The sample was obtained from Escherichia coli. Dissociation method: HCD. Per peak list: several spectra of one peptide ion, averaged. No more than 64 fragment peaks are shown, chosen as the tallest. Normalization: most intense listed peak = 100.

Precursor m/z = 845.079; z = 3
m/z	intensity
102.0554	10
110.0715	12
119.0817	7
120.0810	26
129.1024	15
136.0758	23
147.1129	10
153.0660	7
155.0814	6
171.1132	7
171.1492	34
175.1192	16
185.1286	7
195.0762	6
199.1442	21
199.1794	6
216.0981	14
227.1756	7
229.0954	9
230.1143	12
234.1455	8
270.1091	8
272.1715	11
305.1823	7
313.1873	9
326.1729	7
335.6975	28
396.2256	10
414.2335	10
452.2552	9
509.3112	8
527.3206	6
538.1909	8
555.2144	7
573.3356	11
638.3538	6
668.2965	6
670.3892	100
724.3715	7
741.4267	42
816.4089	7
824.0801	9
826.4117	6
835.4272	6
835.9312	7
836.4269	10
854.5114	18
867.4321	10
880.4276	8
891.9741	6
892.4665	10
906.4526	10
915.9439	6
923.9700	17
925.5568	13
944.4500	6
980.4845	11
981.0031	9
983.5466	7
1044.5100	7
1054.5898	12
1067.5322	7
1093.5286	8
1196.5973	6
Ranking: {"ETNNN[Deamidated]ILTDAHIEQIM[Oxidation]QVFASK": "30%", "ETNN[Deamidated]NILTDAHIEQIM[Oxidation]QVFASK": "30%", "ETN[Deamidated]NNILTDAHIEQIM[Oxidation]QVFASK": "25%"}
Same sequence; the site is what is uncertain.
Peak labels under the best match: {"102.06": "a1+", "110.07": "H immonium", "120.08": "F immonium", "129.10": "y1-H2O+", "147.11": "y1+", "234.15": "y2+", "305.18": "y3+", "452.26": "y4+", "826.41": "y7+", "835.43": "y15-CH4SO++", "835.93": "y15-CH4SO++ isotope", "836.43": "y15-CH4SO++ 2nd isotope", "867.43": "y15++", "891.97": "y16-CH4SO++", "892.47": "y16-CH4SO++ isotope", "923.97": "y16++", "1196.60": "y10+"}